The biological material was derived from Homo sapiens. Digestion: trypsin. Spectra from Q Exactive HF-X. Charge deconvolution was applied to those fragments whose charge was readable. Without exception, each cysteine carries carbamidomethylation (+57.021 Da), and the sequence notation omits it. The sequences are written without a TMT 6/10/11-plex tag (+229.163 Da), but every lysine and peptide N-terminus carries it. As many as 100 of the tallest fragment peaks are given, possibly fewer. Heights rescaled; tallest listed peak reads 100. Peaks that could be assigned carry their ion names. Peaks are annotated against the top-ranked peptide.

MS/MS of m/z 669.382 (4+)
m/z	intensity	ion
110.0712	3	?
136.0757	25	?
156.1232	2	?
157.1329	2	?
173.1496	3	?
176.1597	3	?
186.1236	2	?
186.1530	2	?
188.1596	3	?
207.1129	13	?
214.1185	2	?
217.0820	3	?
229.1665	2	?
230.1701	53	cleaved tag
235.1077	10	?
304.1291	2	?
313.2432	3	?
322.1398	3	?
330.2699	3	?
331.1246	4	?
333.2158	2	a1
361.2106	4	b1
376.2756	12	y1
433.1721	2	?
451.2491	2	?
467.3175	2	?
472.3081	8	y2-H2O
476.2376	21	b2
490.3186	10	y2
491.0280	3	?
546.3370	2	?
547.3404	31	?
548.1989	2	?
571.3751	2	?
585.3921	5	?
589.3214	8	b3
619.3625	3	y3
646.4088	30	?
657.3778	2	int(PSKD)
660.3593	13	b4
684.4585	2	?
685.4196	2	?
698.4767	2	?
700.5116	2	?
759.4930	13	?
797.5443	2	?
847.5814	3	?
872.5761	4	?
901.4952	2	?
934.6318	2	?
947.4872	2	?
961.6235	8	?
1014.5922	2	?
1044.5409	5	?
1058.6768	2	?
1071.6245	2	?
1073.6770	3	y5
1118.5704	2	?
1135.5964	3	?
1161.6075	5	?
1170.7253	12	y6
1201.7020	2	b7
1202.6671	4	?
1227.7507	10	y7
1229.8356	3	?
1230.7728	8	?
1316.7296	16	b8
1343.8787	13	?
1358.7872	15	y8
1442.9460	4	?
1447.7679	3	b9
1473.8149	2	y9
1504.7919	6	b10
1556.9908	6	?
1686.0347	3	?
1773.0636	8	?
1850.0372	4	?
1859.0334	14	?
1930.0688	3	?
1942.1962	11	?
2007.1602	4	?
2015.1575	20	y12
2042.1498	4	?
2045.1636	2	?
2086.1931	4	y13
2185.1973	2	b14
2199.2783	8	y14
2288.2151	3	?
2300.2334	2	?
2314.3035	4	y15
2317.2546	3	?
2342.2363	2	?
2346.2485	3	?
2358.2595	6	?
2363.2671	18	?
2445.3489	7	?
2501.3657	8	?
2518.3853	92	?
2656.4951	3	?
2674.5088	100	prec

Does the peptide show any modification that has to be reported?
No, nothing to report.

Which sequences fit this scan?
MDLAPSKDMGPPKENK - secure

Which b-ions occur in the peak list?
b1, b2, b3, b4, b7, b8, b9, b10 and b14.